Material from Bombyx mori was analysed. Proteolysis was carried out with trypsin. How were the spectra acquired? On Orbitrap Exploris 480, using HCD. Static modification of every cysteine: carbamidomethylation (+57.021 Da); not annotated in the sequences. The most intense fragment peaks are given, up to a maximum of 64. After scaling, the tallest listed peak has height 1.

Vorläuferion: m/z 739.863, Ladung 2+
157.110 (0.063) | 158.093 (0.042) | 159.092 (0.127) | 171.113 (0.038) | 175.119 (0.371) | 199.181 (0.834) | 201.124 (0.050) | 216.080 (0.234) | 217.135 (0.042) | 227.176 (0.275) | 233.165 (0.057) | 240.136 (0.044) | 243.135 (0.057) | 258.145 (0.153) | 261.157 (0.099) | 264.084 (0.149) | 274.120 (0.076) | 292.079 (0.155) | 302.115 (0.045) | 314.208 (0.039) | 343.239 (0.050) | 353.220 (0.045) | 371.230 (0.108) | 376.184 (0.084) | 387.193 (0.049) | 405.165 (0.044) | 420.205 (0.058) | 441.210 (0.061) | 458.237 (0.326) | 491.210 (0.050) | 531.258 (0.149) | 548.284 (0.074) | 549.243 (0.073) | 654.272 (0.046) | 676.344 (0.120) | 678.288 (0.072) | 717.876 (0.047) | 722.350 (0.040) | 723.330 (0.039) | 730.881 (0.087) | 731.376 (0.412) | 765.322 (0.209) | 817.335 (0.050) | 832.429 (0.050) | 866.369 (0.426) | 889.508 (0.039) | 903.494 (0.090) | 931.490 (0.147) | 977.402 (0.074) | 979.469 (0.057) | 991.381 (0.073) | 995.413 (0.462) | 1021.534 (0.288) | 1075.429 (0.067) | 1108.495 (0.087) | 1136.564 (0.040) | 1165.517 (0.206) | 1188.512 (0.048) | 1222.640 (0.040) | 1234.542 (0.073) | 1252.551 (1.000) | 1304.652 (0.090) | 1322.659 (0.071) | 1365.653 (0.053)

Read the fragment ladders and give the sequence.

The 2+ precursor at m/z 739.863 corresponds to a neutral mass of 1477.711 Da.

Reading from the C-terminal end, the y series starts at water plus a proton (19.018):
y1 175.119: +156.101 = R
y3 420.205: +245.086 = perhaps M + N (order unknown)
y4 549.243: +129.038 = E
y5 678.288: +129.045 = E
y6 765.322: +87.034 = S
y7 866.369: +101.047 = T
y8 995.413: +129.044 = E
y9 1108.495: +113.082 = L/I
y10 1165.517: +57.022 = G
y11 1252.551: +87.034 = S
Step from the final y ion to the whole peptide (MH+): 226.17 = maybe L/I + L/I

From a start of one proton (1.007), the b ions read from the N-terminal end:
b2 227.176: +226.169 = maybe L/I + L/I
b3 314.208: +87.032 = S
b4 371.230: +57.022 = G

So far the sequence reads <gap 226.169>SGLETSEE<gap 245.086>R, with masses in place of the unread parts. L stands for leucine or isoleucine, which have the same mass.

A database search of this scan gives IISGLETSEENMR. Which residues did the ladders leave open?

The gap of 226.169 is II, calculated 226.168.
The gap of 245.086 is NM, calculated 245.083.
Peptide mass: 1477.708 Da (calculated).

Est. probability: 99%
Fragment assignments: 157.110 = y1-H2O; 158.093 = y1-NH3; 171.113 = GL internal; 175.119 = y1; 199.181 = a2; 201.124 = IS internal; 227.176 = b2; 240.136 = ISG-H2O internal; 243.135 = LE internal; 258.145 = ISG internal; 314.208 = b3; 353.220 = b4-H2O; 371.230 = b4; 420.205 = y3; 549.243 = y4; 678.288 = y5; 765.322 = y6; 866.369 = y7; 977.402 = y8-H2O; 995.413 = y8; 1108.495 = y9; 1165.517 = y10; 1234.542 = y11-H2O; 1252.551 = y11
Further peaks fit a co-eluting peptide: RSVDSSVTVPFER (2+), giving 458.237 = b4; 548.284 = y4; 931.490 = b9; 1021.534 = y9; 1136.564 = y10; 1304.652 = b12; 1322.659 = y12